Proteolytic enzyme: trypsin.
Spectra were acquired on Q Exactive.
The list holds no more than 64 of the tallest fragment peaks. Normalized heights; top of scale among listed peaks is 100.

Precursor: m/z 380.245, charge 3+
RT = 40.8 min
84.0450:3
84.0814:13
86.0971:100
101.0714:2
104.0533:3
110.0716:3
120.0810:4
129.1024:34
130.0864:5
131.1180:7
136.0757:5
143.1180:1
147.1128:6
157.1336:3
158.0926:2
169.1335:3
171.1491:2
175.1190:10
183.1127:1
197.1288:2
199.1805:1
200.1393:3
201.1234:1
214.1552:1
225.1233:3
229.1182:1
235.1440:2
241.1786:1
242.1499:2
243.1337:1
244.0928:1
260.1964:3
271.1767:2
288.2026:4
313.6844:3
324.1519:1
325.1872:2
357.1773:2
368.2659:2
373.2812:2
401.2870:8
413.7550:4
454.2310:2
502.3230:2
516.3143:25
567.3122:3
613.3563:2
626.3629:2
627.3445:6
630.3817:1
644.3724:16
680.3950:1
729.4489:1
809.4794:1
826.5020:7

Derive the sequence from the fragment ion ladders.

The precursor m/z of 380.245 at charge 3+ translates to a neutral mass of 1137.713 Da.

y series, read from the C-terminus, beginning at water plus a proton (19.018):
y1 147.1128: +128.0950 = K
y2 260.1964: +113.0836 = L/I
y3 373.2812: +113.0848 = L/I
y4 502.3230: +129.0418 = E
y5 630.3817: +128.0587 = Q
y6 729.4489: +99.0672 = V
y7 826.5020: +97.0531 = P
What remains between the final y ion and the whole peptide (MH+)? 312.22 = perhaps R + R

These singly charged ions give only part of the sequence: (312.22 Da)PVQELLK. Any L could be I.

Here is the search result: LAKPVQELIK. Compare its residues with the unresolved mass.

- LAK: calculated 312.216, observed 312.22
Calculated mass 1137.712 Da; observed 1137.713 Da.

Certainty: near certain, 99%
Assigned peaks:
147.1128  y1 +K
260.1964  y2 +I
373.2812  y3 +L
502.3230  y4 +E
630.3817  y5 +Q
729.4489  y6 +V
826.5020  y7 +P
413.7550  y7++
129.1024  y1-H2O
130.0864  y1-NH3
613.3563  y5-NH3
809.4794  y7-NH3
197.1288  b4-NH3++
157.1336  a2
200.1393  int AK
225.1233  int EL-H2O
243.1337  int EL
325.1872  int PVQ
357.1773  int VQE
454.2310  int PVQE
567.3122  int PVQEL
680.3950  int PVQELI
84.0450  imm. E-H2O
84.0814  imm. K-NH3
86.0971  imm. L/I
101.0714  imm. Q